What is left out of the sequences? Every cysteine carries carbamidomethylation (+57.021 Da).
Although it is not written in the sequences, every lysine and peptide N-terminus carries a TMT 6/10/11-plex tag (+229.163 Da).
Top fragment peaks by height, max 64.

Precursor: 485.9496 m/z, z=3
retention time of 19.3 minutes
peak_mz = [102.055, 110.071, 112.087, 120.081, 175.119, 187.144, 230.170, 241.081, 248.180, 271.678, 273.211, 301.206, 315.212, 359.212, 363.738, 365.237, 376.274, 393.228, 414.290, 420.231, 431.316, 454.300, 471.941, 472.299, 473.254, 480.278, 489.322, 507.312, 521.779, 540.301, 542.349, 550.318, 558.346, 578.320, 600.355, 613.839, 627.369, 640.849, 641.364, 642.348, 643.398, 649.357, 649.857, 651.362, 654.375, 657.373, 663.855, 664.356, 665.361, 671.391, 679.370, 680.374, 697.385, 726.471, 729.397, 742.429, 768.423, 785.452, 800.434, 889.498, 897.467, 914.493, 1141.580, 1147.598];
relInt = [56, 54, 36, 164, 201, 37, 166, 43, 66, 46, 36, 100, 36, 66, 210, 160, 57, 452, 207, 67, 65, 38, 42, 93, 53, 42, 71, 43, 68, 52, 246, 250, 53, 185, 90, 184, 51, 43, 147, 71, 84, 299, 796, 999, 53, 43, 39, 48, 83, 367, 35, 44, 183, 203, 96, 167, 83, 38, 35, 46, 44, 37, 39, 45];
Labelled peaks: 175.119 (y1 +R); 785.452 (y7); 393.228 (y7^2); 914.493 (y8 +E); 521.779 (y9^2 +Q); 578.320 (y10^2 +L); 301.206 (b1 +A); 414.290 (b2 +L); 542.349 (b3 +Q); 671.391 (b4 +E); 742.429 (b5 +A); 697.385 (y6-NH3); 768.423 (y7-NH3); 897.467 (y8-NH3); 273.211 (a1); 643.398 (a4); 480.278 (precursor-NH3^3); 102.055 (imm E); 112.087 (imm R-NH3); 230.170 (intact tag)
Proposed peptide: ALQEALDLPTR, secure
Modifications: only the fixed ones
Chemical formula: C61[13C]4H111N16[15N]O20
Calculated monoisotopic mass: 1454.8296 Da
Bond coverage: 6 of 10
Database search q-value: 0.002
Source protein: Putative COP9 signalosome protein (CTHT_0059120, G0SD66)
Organism: Chaetomium thermophilum

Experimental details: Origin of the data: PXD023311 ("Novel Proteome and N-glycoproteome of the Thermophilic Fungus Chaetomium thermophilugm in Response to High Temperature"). Sample from Thermochaetoides thermophila. Digestion was done with trypsin. Recorded with HCD fragmentation (instrument: Q Exactive Plus).